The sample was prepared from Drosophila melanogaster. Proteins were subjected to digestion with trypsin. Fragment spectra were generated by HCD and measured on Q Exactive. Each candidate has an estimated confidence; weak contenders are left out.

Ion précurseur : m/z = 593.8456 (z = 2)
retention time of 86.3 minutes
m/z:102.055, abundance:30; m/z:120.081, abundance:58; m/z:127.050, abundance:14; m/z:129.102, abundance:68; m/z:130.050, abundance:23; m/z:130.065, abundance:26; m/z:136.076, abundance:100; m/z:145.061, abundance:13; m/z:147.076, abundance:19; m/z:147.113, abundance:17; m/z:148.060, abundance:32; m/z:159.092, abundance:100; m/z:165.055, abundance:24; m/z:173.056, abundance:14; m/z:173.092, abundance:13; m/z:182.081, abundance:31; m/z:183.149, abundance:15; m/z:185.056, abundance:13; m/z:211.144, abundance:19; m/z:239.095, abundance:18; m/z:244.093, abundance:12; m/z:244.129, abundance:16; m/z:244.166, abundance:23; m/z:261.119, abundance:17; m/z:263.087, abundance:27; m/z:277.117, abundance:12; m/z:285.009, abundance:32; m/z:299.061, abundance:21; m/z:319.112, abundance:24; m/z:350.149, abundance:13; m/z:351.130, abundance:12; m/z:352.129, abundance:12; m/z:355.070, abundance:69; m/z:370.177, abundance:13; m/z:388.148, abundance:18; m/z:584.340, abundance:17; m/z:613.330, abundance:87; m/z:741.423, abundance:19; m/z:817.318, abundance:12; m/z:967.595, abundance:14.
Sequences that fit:
1. TAAFLVPILNQ | 80%
2. something else | 20%
Precursor neutral mass: 1185.677 Da
Fragment ions: {"120.081": "imm(F)", "130.050": "y1-NH3", "147.076": "y1", "173.092": "b2", "244.093": "y2-NH3", "244.129": "b3", "261.119": "y2", "584.340": "y5"}